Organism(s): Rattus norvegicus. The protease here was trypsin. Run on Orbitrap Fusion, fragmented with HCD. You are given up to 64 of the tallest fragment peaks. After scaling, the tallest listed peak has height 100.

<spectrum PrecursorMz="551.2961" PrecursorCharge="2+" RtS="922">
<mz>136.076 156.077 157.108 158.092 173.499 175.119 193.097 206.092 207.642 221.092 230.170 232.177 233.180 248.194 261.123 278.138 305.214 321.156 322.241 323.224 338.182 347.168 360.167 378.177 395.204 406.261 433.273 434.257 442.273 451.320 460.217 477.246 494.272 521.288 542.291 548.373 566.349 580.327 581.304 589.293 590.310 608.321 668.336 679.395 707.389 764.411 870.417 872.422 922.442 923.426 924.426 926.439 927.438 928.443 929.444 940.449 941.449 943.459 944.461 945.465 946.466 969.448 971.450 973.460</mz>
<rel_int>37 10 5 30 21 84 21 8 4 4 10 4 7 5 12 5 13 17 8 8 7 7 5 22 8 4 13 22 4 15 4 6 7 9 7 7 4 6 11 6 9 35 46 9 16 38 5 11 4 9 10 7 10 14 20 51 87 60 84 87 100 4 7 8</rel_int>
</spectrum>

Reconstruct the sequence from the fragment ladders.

With m/z 551.2961 and charge 2+, the precursor has a neutral mass of 1100.578 Da.

The y series is read from the C-terminus and starts from water plus a proton (19.018):
y1 175.119: +156.101 = R
y2 338.182: +163.063 = Y
y3 395.204: +57.022 = G
y4 494.272: +99.068 = V
y5 581.304: +87.032 = S
y6 668.336: +87.032 = S
The last y ion falls 433.25 short of MH+, which corresponds to E with the terminal +304.21

b series | from N-terminus | start H+ (1.007):
b1 434.257: +433.250 = E with the terminal +304.21
b2 521.288: +87.031 = S
b3 608.321: +87.033 = S
b4 707.389: +99.068 = V
b5 764.411: +57.022 = G
What remains between the final b ion and the whole peptide (MH+, less water)? 319.16 = perhaps R + Y (order unknown)

Answer: the peptide is (+304.21)-ESSVGYR, with calculated mass 1100.579 Da.

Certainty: high
Marked peaks:
175.119	y1+
338.182	y2+
395.204	y3+
494.272	y4+
581.304	y5+
668.336	y6+
434.257	b1+
521.288	b2+
608.321	b3+
707.389	b4+
764.411	b5+
157.108	y1-H2O+
158.092	y1-NH3+
321.156	y2-NH3+
378.177	y3-NH3+
477.246	y4-NH3+
590.310	b3-H2O+
406.261	a1+
580.327	a3+
679.395	a4+
542.291	precursor-H2O++
136.076	immonium Y
305.214	whole tag